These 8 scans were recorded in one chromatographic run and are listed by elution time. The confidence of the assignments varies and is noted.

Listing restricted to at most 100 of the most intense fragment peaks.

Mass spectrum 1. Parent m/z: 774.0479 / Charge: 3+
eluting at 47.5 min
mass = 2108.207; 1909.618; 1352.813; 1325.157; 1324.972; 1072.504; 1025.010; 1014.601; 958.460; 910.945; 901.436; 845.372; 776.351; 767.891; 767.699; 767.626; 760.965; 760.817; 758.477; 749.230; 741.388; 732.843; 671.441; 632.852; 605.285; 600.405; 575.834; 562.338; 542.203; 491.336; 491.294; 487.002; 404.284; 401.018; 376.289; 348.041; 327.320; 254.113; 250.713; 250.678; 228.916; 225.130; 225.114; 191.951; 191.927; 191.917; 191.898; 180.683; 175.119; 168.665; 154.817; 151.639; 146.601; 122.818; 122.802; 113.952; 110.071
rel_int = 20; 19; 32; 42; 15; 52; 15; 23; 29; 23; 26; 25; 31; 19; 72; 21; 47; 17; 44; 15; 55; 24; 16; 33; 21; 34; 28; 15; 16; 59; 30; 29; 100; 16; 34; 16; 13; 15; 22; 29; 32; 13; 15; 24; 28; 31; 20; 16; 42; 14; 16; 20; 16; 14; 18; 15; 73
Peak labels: y1 +R 175.119, y8 776.351, b1 +[+304.2071]-V 404.284, b3 +PV 600.405, b4 +A 671.441, b5 +S 758.477, b9 2+ 575.834, b10 2+ +N 632.852, y9-H3PO4 845.372, y10-H3PO4 958.460, y11-H3PO4 1072.504, y12-H3PO4 2+ 605.285, y15-H3PO4 2+ 732.843, a1 376.289, precursor-H3PO4 3+ 741.388, immonium H 110.071
Candidate sequences:
#1 [+304.2071]-VPVASPSAHNIS[+79.9663]SSSGAPDR (prob. 70%)
#2 [+304.2071]-VPVASPSAHNISSS[+79.9663]SGAPDR (prob. 10%)
#3 [+304.2071]-VPVASPSAHNISSSS[+79.9663]GAPDR (prob. 10%)
#4 [+304.2071]-VPVASPSAHNISS[+79.9663]SSGAPDR (prob. 5%)
Too few site-determining ions to place the modification firmly.

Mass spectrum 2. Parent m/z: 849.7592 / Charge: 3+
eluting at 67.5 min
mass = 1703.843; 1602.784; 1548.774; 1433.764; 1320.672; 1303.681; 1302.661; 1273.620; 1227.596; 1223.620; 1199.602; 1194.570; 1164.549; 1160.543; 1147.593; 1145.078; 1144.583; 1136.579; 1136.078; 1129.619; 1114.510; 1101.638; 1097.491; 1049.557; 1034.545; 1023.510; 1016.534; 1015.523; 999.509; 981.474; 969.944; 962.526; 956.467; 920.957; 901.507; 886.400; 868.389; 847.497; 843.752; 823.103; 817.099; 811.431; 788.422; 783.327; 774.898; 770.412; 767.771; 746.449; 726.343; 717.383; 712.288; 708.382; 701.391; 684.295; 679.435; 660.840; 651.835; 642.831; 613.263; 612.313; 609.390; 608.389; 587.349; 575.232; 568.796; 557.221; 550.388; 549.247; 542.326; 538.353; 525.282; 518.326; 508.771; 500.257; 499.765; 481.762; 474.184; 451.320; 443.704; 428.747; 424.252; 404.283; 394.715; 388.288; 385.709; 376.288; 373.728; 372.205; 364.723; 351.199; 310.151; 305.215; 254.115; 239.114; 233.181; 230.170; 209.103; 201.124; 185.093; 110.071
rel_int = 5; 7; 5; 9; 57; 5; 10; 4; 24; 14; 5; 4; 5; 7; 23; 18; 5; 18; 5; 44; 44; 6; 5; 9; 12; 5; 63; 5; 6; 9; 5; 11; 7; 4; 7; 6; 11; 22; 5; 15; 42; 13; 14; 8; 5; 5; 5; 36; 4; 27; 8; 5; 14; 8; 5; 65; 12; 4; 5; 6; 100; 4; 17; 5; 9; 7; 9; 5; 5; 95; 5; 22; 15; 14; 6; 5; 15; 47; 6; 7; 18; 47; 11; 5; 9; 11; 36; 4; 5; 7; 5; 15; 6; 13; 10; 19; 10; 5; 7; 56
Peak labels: y1 +K[+304.2071] 451.320, y2 +S 538.353, y3 +A 609.390, y4 +H 746.449, y4 2+ 373.728, y5 +T 847.497, y5 2+ 424.252, y6 +D 962.526, y6 2+ 481.762, y7 +S 1049.557, y7 2+ 525.282, y8 +S 1136.579, y8 2+ 568.796, y9 +S 1223.620, y9 2+ 612.313, y10 +P 1320.672, y10 2+ 660.840, y11 +L 1433.764, y11 2+ 717.383, y12 +D 1548.774, y12 2+ 774.898, b1 +[+304.2071]-V 404.283, b2 +N 518.326, b5 +S[+79.9663]NS 886.400, b7 +LD 1114.510, b8 +L 1227.596, b15 2+ 969.944, y4-H2O 2+ 364.723, y10-H2O 1302.661, y10-H2O 2+ 651.835, y11-H2O 2+ 708.382, y17-H3PO4 2+ 1023.510, b3-H3PO4 587.349, b4-H3PO4 701.391, b5-H3PO4 788.422, b5-H2O 868.389, b6-H3PO4 901.507, b6-H2O 981.474, b7-H3PO4 1016.534, b7-NH3 1097.491, b8-H3PO4 1129.619, b13-H3PO4 1602.784, b14-H3PO4 1703.843, b15-H3PO4 2+ 920.957, b16-H3PO4 2+ 956.467, a1 376.288, a8 1199.602, precursor-H3PO4 3+ 817.099, precursor-H2O 3+ 843.752, int PS 185.093, int SL 201.124, int HA 209.103, int TH 239.114, int THA 310.151, int PSSSD 474.184, int PSSSDT 575.232, immonium H 110.071, whole tag 305.215
Candidate sequences:
#1 [+304.2071]-VNS[+79.9663]NSLDLPSSSDTHASK[+304.2071] (prob. 99%)

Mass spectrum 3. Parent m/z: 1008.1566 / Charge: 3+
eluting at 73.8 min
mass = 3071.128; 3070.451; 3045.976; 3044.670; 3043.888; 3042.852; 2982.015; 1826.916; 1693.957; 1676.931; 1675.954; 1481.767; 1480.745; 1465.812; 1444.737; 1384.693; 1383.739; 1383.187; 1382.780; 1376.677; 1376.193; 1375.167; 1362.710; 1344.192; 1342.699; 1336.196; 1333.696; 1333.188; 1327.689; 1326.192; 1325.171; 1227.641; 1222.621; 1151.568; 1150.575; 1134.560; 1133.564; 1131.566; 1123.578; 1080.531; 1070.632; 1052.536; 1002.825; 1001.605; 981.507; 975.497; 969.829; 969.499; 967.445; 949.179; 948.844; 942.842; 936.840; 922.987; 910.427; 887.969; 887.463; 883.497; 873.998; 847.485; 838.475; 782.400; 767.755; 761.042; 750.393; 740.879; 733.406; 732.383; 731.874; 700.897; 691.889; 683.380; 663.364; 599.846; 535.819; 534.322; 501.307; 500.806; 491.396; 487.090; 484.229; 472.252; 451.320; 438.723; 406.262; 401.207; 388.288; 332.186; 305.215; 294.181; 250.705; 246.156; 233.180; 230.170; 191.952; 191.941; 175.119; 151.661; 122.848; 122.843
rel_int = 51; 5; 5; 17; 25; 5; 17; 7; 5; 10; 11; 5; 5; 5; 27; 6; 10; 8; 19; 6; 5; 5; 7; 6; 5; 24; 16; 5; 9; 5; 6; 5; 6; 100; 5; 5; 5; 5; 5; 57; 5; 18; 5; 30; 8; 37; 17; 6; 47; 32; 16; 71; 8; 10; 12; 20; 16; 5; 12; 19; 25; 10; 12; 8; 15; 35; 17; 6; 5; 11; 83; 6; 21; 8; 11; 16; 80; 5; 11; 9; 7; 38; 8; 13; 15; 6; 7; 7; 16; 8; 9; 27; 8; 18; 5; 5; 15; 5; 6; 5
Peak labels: y1 +R 175.119, y2 +A 246.156, y4 +PE 472.252, y6 +PK[+304.2071] 1001.605, y6 2+ 501.307, y10 1480.745, y10 2+ 740.879, b1 +[+304.2071]-T 406.262, b2 +Q 534.322, b3 +E 663.364, b4 +S 750.393, b5 +C[+57.0215] 910.427, b6 +G 967.445, b7 +I 1080.531, b8 +A 1151.568, y7-H3PO4 1070.632, y7-H3PO4 2+ 535.819, y8-H3PO4 2+ 599.846, y10-H3PO4 1382.780, y10-H3PO4 2+ 691.889, y10-H2O 2+ 731.874, y11-H3PO4 2+ 782.400, y13-H3PO4 2+ 887.463, y14-H3PO4 2+ 922.987, y18-H3PO4 2+ 1131.566, b4-H2O 732.383, b8-H2O 1133.564, b11-H3PO4 1444.737, a7 1052.536, a8 1123.578, precursor-H3PO4 3+ 975.497, whole tag 305.215, y13-H3PO4 2+ isotope 887.969, b8-H2O isotope 1134.560
Candidate sequences:
#1 [+304.2071]-TQESC[+57.0215]GIAPLT[+79.9663]PSQS[+79.9663]PK[+304.2071]PEAR (prob. 99%)

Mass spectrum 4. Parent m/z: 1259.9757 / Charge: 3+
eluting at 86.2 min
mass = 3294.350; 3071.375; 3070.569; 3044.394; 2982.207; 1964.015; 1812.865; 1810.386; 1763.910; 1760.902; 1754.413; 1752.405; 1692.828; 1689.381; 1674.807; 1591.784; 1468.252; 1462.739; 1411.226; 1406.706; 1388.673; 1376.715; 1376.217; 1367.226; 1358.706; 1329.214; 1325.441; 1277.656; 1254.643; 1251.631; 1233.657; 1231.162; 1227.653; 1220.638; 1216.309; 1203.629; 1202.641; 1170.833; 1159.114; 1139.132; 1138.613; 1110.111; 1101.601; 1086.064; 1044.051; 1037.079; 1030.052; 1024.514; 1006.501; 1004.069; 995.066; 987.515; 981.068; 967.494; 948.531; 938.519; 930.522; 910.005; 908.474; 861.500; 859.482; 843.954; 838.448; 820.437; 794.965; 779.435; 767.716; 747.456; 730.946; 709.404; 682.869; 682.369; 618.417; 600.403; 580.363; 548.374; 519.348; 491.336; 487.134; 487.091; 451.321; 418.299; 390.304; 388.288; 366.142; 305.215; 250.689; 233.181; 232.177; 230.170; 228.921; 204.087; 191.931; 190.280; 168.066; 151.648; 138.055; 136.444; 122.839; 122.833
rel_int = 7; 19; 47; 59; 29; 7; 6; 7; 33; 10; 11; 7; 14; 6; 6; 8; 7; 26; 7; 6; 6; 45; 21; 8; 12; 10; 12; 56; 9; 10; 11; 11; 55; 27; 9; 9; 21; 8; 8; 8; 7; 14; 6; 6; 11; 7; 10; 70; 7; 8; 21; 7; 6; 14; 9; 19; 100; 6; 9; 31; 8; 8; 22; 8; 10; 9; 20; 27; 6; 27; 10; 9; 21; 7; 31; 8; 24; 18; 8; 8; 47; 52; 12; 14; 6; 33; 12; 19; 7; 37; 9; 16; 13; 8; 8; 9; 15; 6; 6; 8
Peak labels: y1 +K[+304.2071] 451.321, y2 +E 580.363, y3 +E 709.404, y4 +E 838.448, y5 +E 967.494, y6 +G 1024.514, y8 +PV 1220.638, y9 +G 1277.656, y11 +GQ 1462.739, y12 +E 1591.784, y13 +T 1692.828, b1 +[+304.2071]-L 418.299, b2 +T 519.348, b3 +V 618.417, b4 +E 747.456, b5 +N 861.500, b8 2+ +S[+79.9663]PK[+304.2071] 779.435, y4-H2O 820.437, y6-H2O 1006.501, y13-H2O 1674.807, b3-H2O 600.403, b6-H3PO4 930.522, a1 390.304, whole tag 305.215
Candidate sequences:
#1 [+304.2071]-LTVENS[+79.9663]PK[+304.2071]QETGITEGQGPVGEEEEK[+304.2071] (prob. 90%)
#2 [+304.2071]-LTVENSPK[+304.2071]QET[+79.9663]GITEGQGPVGEEEEK[+304.2071] (prob. 5%)
Too few site-determining ions to place the modification firmly.

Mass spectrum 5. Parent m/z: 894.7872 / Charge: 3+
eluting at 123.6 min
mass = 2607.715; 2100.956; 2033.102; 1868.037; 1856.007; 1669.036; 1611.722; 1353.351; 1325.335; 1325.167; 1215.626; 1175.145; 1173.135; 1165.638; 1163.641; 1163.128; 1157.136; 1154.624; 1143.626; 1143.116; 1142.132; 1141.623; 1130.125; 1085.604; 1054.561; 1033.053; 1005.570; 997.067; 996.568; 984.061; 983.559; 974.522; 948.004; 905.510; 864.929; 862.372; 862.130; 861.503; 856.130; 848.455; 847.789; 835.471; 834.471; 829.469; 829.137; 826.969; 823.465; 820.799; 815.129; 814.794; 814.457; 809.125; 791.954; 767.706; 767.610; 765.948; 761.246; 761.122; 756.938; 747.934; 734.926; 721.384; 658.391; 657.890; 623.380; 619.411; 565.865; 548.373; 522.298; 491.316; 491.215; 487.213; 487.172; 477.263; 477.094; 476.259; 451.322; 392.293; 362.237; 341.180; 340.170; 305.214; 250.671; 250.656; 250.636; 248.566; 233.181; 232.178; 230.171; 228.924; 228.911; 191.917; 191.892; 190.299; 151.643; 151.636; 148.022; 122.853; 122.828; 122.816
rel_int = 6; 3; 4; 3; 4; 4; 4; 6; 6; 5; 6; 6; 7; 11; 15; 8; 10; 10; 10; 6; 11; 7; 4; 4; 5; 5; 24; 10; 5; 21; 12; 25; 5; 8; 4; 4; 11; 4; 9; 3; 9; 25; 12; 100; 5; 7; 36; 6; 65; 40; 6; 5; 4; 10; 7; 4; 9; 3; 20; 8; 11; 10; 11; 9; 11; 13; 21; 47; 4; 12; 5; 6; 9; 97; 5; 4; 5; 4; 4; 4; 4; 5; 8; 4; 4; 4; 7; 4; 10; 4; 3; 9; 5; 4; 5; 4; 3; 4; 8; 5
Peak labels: y1 +K[+304.2071] 451.322, y2 +P 548.373, y3 +A 619.411, y7 2+ 565.865, y8 2+ +D 623.380, b1 +[+304.2071]-G 362.237, b2 +D 477.263, b4 +PF 721.384, b5 +L 834.471, b6 +A 905.510, y9-H3PO4 2+ 657.890, y11-H3PO4 2+ 756.938, y16-H3PO4 2+ 1054.561, b7-H3PO4 974.522, precursor-H3PO4 3+ 862.130, whole tag 305.214, y9-H3PO4 2+ isotope 658.391
Candidate sequences:
#1 [+304.2071]-GDPFLAS[+79.9663]PTS[+79.9663]DREIIAPK[+304.2071] (prob. 95%)

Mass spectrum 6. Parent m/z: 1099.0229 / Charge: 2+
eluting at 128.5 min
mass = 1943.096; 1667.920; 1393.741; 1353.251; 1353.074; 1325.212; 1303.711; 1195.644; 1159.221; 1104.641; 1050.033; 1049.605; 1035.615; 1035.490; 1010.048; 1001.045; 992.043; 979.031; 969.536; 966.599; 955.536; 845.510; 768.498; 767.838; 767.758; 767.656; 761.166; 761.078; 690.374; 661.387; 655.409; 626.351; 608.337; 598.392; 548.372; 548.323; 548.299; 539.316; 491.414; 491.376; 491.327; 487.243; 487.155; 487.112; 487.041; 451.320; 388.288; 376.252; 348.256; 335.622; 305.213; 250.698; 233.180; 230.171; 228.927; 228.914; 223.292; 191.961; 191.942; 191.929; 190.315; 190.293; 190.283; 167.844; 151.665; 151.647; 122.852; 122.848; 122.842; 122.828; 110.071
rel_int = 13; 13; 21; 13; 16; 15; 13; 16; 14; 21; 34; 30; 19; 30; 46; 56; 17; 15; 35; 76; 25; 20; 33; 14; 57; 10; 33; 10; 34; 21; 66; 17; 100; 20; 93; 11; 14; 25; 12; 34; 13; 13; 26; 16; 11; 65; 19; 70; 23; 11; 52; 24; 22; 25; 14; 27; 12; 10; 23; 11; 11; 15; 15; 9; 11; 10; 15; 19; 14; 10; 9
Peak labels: y1 +K[+304.2071] 451.320, y2 +F 598.392, y3 +G 655.409, y4 +L 768.498, y6 +PT 966.599, b1 +[+304.2071]-A 376.252, b2 +Y 539.316, y7-H3PO4 1035.615, y8-H3PO4 1195.644, y10-H3PO4 1393.741, b3-H3PO4 608.337, a1 348.256, precursor-H3PO4 2+ 1050.033, whole tag 305.213
Candidate sequences:
#1 [+304.2071]-AYS[+79.9663]PTC[+57.0215]S[+79.9663]PTLGFK[+304.2071] (prob. 85%)
#2 [+304.2071]-AYSPT[+79.9663]C[+57.0215]S[+79.9663]PTLGFK[+304.2071] (prob. 15%)
Too few site-determining ions to place the modification firmly.

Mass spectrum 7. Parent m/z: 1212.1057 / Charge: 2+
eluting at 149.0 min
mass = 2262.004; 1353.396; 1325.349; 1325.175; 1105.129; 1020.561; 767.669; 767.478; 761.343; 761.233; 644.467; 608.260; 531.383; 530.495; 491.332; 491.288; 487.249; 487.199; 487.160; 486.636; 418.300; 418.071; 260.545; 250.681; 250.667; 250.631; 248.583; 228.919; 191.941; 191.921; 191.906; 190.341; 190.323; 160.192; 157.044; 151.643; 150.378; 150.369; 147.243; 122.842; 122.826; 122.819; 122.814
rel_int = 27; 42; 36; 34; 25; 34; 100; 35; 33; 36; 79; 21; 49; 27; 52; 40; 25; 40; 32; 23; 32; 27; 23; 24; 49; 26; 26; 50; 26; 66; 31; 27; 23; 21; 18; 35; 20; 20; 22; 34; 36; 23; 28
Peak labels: y6 1020.561, b1 +[+304.2071]-L 418.300, b2 +L 531.383, b3 +L 644.467
Candidate sequences:
#1 [+304.2071]-LLLPGSS[+79.9663]PSS[+79.9663]PEDEVK[+304.2071] (prob. 30%)
#2 [+304.2071]-LLLPGS[+79.9663]S[+79.9663]PSSPEDEVK[+304.2071] (prob. 25%)
#3 [+304.2071]-LLLPGS[+79.9663]SPSS[+79.9663]PEDEVK[+304.2071] (prob. 20%)
#4 [+304.2071]-LLLPGSS[+79.9663]PS[+79.9663]SPEDEVK[+304.2071] (prob. 5%)
Too few site-determining ions to place the modification firmly.

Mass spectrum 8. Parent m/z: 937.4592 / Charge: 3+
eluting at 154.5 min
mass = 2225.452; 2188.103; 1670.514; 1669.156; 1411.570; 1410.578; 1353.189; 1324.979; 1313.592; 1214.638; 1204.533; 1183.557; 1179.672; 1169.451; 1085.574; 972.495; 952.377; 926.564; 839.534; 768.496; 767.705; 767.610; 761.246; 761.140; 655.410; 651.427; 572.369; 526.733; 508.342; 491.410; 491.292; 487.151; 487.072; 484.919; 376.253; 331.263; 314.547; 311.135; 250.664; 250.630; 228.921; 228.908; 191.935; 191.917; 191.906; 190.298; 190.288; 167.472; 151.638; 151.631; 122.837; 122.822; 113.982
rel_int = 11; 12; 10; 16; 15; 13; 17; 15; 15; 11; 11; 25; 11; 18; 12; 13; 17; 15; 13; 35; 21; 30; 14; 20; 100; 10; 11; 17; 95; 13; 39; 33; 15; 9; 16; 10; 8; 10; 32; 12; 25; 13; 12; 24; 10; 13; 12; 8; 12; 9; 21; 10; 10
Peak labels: y2 +GK[+304.2071] 508.342, y3 +F 655.410, y4 +I 768.496, y5 +A 839.534, y6 +S 926.564, b1 +[+304.2071]-A 376.253, b5 952.377, b9 1410.578, b3-H3PO4 572.369, b8-H3PO4 1183.557, b9 isotope 1411.570
Candidate sequences:
#1 [+304.2071]-AT[+79.9663]LS[+79.9663]DSEIETNSATSAIFGK[+304.2071] (prob. 80%)
#2 [+304.2071]-ATLS[+79.9663]DS[+79.9663]EIETNSATSAIFGK[+304.2071] (prob. 10%)
#3 [+304.2071]-AT[+79.9663]LSDS[+79.9663]EIETNSATSAIFGK[+304.2071] (prob. 5%)
Too few site-determining ions to place the modification firmly.

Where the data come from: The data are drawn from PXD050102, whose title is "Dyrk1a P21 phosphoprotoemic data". The sample material stems from Mus musculus. The study characterises knock-in mice carrying a human autism-linked Dyrk1a frameshift mutation (I48K) and tests whether early chronic lithium treatment rescues their phenotypes. Whole-brain phospho-proteomes were compared between wild-type and mutant mice, vehicle- or lithium-treated, at postnatal day 21. Only two fraction runs are deposited, so each run likely holds several conditions. Digestion of the proteins employed trypsin. MS instrument: Orbitrap Fusion | fragmentation: HCD.